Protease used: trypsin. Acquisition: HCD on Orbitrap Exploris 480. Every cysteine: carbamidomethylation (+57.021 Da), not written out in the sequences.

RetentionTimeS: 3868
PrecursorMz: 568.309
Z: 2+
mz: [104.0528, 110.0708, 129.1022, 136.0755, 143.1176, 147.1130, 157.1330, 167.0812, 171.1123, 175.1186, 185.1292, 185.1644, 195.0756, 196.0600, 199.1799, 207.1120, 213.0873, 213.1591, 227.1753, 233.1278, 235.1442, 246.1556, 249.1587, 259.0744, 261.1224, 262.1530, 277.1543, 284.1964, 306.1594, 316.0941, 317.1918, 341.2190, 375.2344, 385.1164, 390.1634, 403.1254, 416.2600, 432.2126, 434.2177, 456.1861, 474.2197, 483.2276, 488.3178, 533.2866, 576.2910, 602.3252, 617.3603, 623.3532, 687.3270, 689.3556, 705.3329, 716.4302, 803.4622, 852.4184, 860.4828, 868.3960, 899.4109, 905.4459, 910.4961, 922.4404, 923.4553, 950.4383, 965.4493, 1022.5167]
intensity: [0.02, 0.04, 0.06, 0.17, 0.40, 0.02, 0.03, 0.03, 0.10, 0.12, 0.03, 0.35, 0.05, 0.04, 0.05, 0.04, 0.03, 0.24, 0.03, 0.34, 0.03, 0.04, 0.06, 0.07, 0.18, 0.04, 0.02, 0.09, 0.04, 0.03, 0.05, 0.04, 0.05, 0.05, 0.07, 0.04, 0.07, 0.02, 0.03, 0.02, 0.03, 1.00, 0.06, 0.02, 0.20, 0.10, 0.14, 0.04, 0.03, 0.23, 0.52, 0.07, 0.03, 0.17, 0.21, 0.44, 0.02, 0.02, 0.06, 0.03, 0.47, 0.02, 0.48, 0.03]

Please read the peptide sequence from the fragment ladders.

Precursor: m/z 568.309; charge: 2+; neutral mass: 1134.603 Da.

Series: y; read from: C-terminus; start: water plus a proton (19.018):
y1 175.1186: +156.1008 = R
y2 246.1556: +71.0370 = A
y3 317.1918: +71.0362 = A
y ion 602.3252: +285.1334 = a gap that fits E + R, or V + W (order open)
y ion 689.3556: +87.0304 = S
y ion 852.4184: +163.0628 = Y
y ion 923.4553: +71.0369 = A
y ion 1022.5167: +99.0614 = V
The whole peptide (MH+) lies 113.09 above the last y ion, matching L/I

The b series goes from the N-terminus, and its starting value is a proton (1.007):
b2 213.1591: +212.1518 = a gap that fits L/I + V (order open)
b3 284.1964: +71.0373 = A

Sequence with mass gaps: LVAYS<gap 285.1334>AAR. L stands for leucine or isoleucine, which have the same mass.

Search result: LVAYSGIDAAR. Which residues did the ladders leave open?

Gap 285.1334 -> GID (285.132)
Its calculated mass is 1134.603 Da, and the precursor gives 1134.603.

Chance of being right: 0.99
Peak assignments:
mz,ion
923.4553,y9
185.1644,a2
213.1591,b2
689.3556,y7
852.4184,y8
136.0755,Y immonium
175.1186,y1
602.3252,y6
284.1964,b3
317.1918,y3
246.1556,y2
1022.5167,y10
905.4459,y9-H2O
Probably co-isolated: GIPYECGIAR/2 at m/z 568.28, with b2 171.1123, y4 416.2600, y5 576.2910, y6 705.3329, y7 868.3960, y8 965.4493